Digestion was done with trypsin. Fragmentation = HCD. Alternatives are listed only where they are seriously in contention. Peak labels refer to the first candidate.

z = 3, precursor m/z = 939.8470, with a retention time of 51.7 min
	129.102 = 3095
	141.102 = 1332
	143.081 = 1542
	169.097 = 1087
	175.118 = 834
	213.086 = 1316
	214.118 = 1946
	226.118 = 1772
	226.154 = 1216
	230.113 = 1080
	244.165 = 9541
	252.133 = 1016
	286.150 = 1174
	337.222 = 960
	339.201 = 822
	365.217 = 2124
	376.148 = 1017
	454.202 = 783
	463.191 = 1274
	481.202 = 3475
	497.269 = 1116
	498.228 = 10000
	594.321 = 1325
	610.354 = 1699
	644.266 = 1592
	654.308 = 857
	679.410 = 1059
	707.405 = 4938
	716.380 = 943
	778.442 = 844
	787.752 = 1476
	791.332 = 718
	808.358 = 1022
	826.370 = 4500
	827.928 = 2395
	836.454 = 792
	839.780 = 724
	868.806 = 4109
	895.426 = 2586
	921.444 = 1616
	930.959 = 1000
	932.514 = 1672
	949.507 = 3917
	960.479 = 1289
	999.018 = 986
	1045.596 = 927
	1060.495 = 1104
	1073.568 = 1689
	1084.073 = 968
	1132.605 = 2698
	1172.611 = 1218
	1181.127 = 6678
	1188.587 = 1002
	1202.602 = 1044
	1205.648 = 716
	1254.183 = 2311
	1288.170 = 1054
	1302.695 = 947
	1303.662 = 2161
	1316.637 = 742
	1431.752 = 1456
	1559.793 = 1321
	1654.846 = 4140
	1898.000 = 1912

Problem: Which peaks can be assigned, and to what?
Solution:
m/z 129.102: y1-H2O
m/z 143.081: b1
m/z 214.118: b2
m/z 226.154: y2-H2O
m/z 244.165: y2
m/z 252.133: int(PPG)
m/z 339.201: int(QIP)
m/z 365.217: int(PPGL)
m/z 497.269: int(PGLTQ)
m/z 594.321: int(PPGLTQ)
m/z 610.354: int(PGLTQI)
m/z 716.380: y12++
m/z 836.454: y22+++
m/z 868.806: y23+++
m/z 949.507: y16++
m/z 960.479: y8
m/z 1073.568: y9
m/z 1202.602: y10
m/z 1205.648: y21++
m/z 1254.183: y22++
m/z 1302.695: y23++
m/z 1303.662: y11
m/z 1431.752: y12
m/z 1559.793: y13
m/z 1898.000: y16

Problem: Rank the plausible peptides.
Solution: (carb)-VAPPGLTQIPQIQKTEISFRPNDPK
Probability: 99%
Lower-ranked matches: none